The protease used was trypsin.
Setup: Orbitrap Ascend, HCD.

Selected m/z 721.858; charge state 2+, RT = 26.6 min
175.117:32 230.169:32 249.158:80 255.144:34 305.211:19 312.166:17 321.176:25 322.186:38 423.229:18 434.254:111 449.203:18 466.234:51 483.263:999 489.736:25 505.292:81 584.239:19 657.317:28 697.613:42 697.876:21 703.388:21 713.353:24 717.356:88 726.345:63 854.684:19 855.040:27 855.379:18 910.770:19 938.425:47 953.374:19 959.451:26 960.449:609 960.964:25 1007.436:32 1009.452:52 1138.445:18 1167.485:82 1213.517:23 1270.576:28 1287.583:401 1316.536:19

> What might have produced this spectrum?
  [+304.2071]-EAPDQDPGGPR, 99%

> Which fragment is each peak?
175.117 y1, 255.144 y2-NH3, 305.211 cleaved tag, 312.166 y3-NH3, 434.254 b1, 466.234 y5-NH3, 483.263 y5, 505.292 b2, 713.353 parent-NH3++, 726.345 y7, 938.425 y9, 960.449 b6, 1009.452 y10

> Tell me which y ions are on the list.
y1, y5, y7, y9 and y10.